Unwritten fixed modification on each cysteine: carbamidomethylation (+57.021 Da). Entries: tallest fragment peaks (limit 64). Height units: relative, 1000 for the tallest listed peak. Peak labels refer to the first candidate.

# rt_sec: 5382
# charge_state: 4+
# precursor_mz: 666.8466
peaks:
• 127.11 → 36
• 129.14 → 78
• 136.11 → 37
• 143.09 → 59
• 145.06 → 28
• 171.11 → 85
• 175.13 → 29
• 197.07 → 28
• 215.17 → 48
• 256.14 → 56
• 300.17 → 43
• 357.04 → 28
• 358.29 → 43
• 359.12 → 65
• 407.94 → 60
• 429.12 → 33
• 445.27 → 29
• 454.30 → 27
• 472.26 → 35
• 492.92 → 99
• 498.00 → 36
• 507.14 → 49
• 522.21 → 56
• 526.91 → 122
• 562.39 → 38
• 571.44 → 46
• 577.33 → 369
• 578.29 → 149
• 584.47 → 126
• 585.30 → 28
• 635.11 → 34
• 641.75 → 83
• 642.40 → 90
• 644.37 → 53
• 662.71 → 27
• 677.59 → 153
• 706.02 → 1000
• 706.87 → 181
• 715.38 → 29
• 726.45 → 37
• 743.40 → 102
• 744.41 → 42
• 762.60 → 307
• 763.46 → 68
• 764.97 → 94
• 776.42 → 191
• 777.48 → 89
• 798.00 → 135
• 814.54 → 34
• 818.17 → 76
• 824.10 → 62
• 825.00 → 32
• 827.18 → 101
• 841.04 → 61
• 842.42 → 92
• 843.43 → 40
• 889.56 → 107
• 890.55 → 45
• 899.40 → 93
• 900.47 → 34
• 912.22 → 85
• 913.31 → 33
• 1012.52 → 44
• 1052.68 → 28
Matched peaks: 175.13 = y1, 577.33 = y5, 776.42 = y7, 889.56 = y8, 445.27 = y8^2, 1052.68 = y9, 526.91 = y9^2, 584.47 = y10^2, 677.59 = y12^2, 706.02 = y13^2, 762.60 = y14^2, 827.18 = y15^2, 912.22 = y17^2, 764.97 = y21^3, 145.06 = b2, 644.37 = b6, 743.40 = b7, 842.42 = b8, 899.40 = b9, 1012.52 = b10, 571.44 = b11^2, 127.11 = b2-H2O, 256.14 = b3-H2O, 715.38 = a7, 641.75 = y11^2 or y18^3, 798.00 = b16-H2O^2 or y22^3, 136.11 = imm Y, 578.29 = y5 isotope, 744.41 = b7 isotope, 777.48 = y7 isotope, 843.43 = b8 isotope, 890.55 = y8 isotope, 900.47 = b9 isotope
Proposed peptides:
- GSEVDRVVGLELGADDYLAKPFGTR - near certain, 99%
Modifications: none; Chemical formula: C117H186N32O39; Calculated monoisotopic mass: 2663.3555 Da; Error: +0.7 ppm; Precursor neutral mass: 2663.357 Da; Order not shown by the fragments: G1-S2, E3-V4, D5-R6, A14-D15, A19-K20, P21-T24

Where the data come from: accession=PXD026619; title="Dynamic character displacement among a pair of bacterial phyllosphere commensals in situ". The study covers Rhizobium sp. Leaf68 and Sphingomonas sp. Leaf257. Enzyme used for proteolysis: trypsin. Acquired on Orbitrap Fusion with HCD. Expect fragment mass errors of up to 0.5 m/z.